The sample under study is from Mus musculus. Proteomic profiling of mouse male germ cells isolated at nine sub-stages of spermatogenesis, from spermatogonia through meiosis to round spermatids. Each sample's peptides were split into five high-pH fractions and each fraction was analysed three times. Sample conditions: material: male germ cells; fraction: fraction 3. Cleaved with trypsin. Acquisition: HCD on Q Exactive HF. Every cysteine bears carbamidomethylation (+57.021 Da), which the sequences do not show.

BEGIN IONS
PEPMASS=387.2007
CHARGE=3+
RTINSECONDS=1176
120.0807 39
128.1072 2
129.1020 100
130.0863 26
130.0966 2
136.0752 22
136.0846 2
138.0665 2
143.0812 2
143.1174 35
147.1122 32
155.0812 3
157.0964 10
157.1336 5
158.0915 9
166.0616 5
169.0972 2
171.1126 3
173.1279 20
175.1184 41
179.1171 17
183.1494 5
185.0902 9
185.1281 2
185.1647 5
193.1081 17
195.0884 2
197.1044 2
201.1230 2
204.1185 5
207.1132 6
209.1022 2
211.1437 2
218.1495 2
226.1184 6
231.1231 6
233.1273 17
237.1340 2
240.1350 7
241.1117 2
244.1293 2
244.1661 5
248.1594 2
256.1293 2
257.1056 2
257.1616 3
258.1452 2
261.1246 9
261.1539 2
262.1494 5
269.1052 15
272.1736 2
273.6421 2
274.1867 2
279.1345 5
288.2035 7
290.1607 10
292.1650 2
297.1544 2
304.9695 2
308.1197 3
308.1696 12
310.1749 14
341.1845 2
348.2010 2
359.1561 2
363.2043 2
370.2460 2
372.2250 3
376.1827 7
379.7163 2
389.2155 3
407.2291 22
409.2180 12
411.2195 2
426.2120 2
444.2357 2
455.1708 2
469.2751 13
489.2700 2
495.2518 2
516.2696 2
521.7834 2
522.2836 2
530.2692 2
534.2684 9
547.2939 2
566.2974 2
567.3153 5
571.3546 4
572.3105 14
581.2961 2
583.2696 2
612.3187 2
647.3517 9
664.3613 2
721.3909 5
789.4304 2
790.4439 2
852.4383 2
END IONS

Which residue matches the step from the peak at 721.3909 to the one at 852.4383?
That is a gap of 131.0474, so it matches methionine (M) (residue mass 131.0405).

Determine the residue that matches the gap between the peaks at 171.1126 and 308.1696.
The interval measures 137.0570 and matches histidine (H), residue mass 137.0589.

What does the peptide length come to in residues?
Its length is 10 residues.

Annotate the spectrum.
y1 = 147.1122 | y2 = 310.1749 | y3 = 407.2291 | y3²⁺ = 204.1185 | y5 = 664.3613 | y6 = 721.3909 | y7 = 852.4383 | y8²⁺ = 495.2518 | b2 = 171.1126 | b3 = 308.1696 | y1-H2O = 129.1020 | y1-NH3 = 130.0863 | y2-H2O = 292.1650 | y3-H2O = 389.2155 | y5-NH3 = 647.3517 | b3-H2O = 290.1607 | a2 = 143.1174 | internal HMGE = 455.1708 | imm Y = 136.0752

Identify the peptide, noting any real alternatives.
* GIHMGEKPYK, 99%

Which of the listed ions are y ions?
y1, y2, y3, y5, y6, y7 and y8.